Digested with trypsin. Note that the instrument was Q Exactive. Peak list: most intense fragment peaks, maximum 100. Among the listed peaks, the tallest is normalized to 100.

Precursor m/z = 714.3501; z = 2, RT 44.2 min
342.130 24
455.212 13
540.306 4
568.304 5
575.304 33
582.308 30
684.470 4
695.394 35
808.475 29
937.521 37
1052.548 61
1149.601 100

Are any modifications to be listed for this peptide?
No, there is none to report.

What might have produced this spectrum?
{"DYPDELLYLMR": "high, 99%"}

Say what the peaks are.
[(1149.601, "y9+"), (1052.548, "y8+"), (937.521, "y7+"), (695.394, "y5+"), (575.304, "y9++"), (582.308, "y4+"), (808.475, "y6+"), (342.130, "internal-PDE"), (455.212, "internal-PDEL"), (568.304, "internal-PDELL")]

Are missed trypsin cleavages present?
The peptide contains none.

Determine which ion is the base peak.
The annotation at m/z 1149.601 is y9+, which stands for the last 9 residues (PDELLYLMR), charge 1+.